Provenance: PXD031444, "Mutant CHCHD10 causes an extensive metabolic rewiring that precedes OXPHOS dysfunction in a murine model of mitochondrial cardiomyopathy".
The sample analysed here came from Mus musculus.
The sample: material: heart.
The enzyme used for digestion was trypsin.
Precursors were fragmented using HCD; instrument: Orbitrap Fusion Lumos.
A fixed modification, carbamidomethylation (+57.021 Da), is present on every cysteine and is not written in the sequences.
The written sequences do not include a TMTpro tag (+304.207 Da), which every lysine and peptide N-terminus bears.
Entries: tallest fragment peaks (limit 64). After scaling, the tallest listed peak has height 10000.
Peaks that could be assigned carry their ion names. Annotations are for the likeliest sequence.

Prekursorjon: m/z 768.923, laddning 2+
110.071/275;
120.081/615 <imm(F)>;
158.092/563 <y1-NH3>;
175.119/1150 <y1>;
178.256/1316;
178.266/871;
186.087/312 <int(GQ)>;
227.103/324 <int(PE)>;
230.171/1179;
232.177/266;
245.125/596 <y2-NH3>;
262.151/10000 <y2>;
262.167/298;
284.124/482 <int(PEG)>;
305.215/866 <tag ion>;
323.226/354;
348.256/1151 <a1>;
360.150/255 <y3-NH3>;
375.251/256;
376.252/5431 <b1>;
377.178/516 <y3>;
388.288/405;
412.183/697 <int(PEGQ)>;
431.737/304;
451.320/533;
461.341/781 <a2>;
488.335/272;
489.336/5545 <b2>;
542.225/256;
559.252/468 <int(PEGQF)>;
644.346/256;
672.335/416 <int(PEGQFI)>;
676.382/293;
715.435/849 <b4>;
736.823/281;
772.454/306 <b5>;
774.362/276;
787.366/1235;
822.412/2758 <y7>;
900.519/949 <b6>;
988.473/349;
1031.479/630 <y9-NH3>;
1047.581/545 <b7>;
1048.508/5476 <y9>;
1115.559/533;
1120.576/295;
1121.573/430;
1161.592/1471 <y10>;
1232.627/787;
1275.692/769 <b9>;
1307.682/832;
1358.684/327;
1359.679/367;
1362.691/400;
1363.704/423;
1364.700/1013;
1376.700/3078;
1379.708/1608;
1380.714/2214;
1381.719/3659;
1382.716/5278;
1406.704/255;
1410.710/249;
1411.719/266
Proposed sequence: AIPEGQFIDSR
Confidence: 0.99
Calculated mass: 1535.8268 Da
Cleavages seen: 9 of 10
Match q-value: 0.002
Precursor neutral mass: 1535.831 Da
Termini: one end was not made by the enzyme
Stretches of unproven order: P3-E4